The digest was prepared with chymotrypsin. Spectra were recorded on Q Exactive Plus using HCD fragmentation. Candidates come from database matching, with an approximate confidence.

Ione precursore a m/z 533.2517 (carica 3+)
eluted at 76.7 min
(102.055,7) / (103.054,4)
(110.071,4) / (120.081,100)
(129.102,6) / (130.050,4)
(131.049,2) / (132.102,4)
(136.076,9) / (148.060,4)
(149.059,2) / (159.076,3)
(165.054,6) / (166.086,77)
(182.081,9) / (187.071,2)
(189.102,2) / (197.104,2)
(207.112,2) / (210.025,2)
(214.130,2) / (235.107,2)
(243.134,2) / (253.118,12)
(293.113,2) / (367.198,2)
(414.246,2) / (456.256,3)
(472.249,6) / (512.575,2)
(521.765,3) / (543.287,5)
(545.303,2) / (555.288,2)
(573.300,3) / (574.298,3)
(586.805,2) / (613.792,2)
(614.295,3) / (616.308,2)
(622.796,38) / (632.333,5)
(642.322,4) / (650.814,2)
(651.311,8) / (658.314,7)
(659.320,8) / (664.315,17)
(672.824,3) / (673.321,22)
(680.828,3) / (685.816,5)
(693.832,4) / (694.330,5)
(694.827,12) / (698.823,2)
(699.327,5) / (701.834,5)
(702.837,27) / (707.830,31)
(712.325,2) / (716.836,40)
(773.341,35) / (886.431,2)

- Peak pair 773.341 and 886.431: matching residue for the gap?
  Between the peaks lies a gap of 113.090, matching leucine or isoleucine (L/I), for which the residue mass is 113.084.

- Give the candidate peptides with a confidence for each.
  GRSLEDDIRSDTSF (0.99)

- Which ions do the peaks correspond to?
  - 120.081: imm. F
- 166.086: y1
- 716.836: b13 2+
- 622.796: b11 2+
- 773.341: b7
- 707.830: b13-H2O 2+
- 673.321: b12 2+
- 664.315: b12-H2O 2+
- 253.118: y2
- 658.314: b6
- 102.055: imm. E
- 472.249: int DIRS
- 543.287: b5
- 521.765: b9 2+
- 414.246: b4
- 235.107: y2-H2O
- 243.134: int LE
- 197.104: b2-NH3
- 613.792: b11-H2O 2+
- 214.130: b2
- 712.325: y6
- 886.431: b8

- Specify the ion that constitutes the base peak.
  The peak at m/z 120.081 is assigned to imm. F, which represents the immonium ion of phenylalanine.

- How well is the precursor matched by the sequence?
  By calculation the m/z is 533.2533, which means an error of -2.9 ppm.